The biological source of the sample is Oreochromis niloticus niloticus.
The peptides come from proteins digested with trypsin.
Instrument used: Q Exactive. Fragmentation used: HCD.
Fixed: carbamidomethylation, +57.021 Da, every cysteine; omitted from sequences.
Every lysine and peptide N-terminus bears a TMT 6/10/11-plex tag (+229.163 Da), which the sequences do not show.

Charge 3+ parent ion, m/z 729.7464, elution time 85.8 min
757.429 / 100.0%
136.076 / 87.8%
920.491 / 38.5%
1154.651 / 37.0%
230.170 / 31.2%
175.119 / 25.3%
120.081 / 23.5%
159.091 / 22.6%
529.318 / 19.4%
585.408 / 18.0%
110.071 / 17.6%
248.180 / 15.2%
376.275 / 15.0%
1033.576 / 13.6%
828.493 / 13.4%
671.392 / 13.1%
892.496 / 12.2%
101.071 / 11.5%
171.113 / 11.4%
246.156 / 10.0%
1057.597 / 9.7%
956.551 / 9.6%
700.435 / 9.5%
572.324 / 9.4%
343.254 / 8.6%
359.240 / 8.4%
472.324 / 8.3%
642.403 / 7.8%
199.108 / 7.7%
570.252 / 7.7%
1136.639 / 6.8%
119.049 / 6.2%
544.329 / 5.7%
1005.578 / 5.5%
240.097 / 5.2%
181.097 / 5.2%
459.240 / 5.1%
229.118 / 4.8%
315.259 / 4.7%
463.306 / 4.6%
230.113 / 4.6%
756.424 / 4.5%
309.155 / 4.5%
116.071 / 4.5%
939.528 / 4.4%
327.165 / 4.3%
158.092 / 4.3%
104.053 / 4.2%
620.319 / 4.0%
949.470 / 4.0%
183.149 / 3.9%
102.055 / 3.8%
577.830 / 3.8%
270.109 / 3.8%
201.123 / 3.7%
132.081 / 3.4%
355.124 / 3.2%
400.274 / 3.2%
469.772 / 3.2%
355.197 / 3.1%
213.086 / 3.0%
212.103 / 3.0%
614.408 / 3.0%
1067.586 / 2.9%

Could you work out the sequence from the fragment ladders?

Given a precursor m/z of 729.7464 and a charge of 3+, the neutral mass equals 2186.217 Da.

y ions read from the C-terminal end; the starting point is water plus a proton (19.018):
y1 175.119: +156.101 = R
y2 246.156: +71.037 = A
y3 359.240: +113.084 = L/I
y4 472.324: +113.084 = L/I
y5 585.408: +113.084 = L/I
y6 700.435: +115.027 = D
y7 828.493: +128.058 = Q
y8 956.551: +128.058 = Q
y9 1057.597: +101.046 = T
y10 1154.651: +97.054 = P
From the last y ion to the whole peptide (MH+): 1032.57 = a stretch that the mass alone does not identify

Starting from a proton (1.007), the b series reads from the N-terminus:
b1 343.254: +342.247 = L/I with the terminal +229.16
b2 400.274: +57.020 = G
b3 529.318: +129.044 = E
b4 642.403: +113.085 = L/I
b5 757.429: +115.026 = D
b6 920.491: +163.062 = Y
b7 1033.576: +113.085 = L/I

Matched peptide: LGELDYLPTQQDILLAR. Calculated mass: 2186.215 Da. The masses do not tell L from I, so that choice is not read from the ladders.

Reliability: 99%
Identified fragments:
175.119 → y1 +R
246.156 → y2 +A
359.240 → y3 +L
472.324 → y4 +L
585.408 → y5 +I
700.435 → y6 +D
828.493 → y7 +Q
956.551 → y8 +Q
1057.597 → y9 +T
1154.651 → y10 +P
577.830 → y10^2
343.254 → b1 +L
400.274 → b2 +G
529.318 → b3 +E
642.403 → b4 +L
757.429 → b5 +D
920.491 → b6 +Y
1033.576 → b7 +L
158.092 → y1-NH3
939.528 → y8-NH3
469.772 → y8-H2O^2
1136.639 → y10-H2O
315.259 → a1
614.408 → a4
892.496 → a6
1005.578 → a7
171.113 → int(PT-CO)
181.097 → int(PT-H2O)
199.108 → int(PT)
201.123 → int(LD-CO)
212.103 → int(TQ-H2O)
229.118 → int(LD)
230.113 → int(TQ)
309.155 → int(PTQ-H2O)
327.165 → int(PTQ)
570.252 → int(PTQQD)
101.071 → imm Q
102.055 → imm E
136.076 → imm Y
230.170 → tag ion